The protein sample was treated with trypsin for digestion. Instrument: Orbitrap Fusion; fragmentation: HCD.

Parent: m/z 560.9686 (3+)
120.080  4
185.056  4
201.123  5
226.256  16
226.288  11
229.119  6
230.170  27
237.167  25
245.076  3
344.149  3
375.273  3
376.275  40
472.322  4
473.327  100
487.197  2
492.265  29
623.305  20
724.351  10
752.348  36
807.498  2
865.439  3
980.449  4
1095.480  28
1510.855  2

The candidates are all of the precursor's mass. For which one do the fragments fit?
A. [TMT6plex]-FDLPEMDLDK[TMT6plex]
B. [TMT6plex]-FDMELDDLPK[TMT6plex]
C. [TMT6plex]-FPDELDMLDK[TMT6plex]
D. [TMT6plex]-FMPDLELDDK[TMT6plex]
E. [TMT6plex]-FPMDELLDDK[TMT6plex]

B, that is, [TMT6plex]-FDMELDDLPK[TMT6plex]. Matched b and y ions stand at 2 for A, 9 for B, 1 for C, 1 for D and 1 for E.

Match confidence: very strong, 99%
Ion assignments:
y1: 376.275
y2: 473.327
y2++: 237.167
b2: 492.265
b3: 623.305
b4: 752.348
b5: 865.439
b6: 980.449
b7: 1095.480
a4: 724.351
internal-LD-CO: 201.123
internal-LD: 229.119
imm F: 120.080
intact tag: 230.170